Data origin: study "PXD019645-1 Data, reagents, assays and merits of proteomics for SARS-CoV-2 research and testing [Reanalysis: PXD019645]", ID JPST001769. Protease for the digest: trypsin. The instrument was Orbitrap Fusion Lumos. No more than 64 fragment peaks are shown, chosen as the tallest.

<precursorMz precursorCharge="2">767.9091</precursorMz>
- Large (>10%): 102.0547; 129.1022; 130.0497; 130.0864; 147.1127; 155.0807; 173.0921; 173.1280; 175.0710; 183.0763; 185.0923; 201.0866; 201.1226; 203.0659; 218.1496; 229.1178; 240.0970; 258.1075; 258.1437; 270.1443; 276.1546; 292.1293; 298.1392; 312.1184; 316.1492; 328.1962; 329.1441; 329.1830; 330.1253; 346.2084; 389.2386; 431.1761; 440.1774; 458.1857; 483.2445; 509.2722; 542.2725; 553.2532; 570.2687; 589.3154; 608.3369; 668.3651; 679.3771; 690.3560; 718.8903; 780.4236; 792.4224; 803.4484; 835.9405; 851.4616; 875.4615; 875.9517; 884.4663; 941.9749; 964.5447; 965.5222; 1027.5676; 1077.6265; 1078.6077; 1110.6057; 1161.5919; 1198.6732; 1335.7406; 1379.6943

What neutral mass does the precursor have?
1533.804 Da = 2 × (m/z − 1.00728).

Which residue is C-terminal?
Lysine, K.

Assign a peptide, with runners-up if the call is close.
1. EAEQILATAVYQAK (0.99)

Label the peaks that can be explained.
851.4616 y8 | 964.5447 y9 | 509.2722 y4 | 780.4236 y7 | 312.1184 b3-H2O | 147.1127 y1 | 129.1022 y1-H2O | 440.1774 b4-H2O | 201.0866 b2 | 329.1441 AEQ internal | 183.0763 b2-H2O | 679.3771 y6 | 346.2084 y3 | 608.3369 y5 | 458.1857 b4 | 1077.6265 y10 | 173.0921 a2 | 130.0864 y1-NH3 | 102.0547 a1 | 218.1496 y2 | 330.1253 b3 | 201.1226 y2-NH3 | 328.1962 y3-H2O | 329.1830 y3-NH3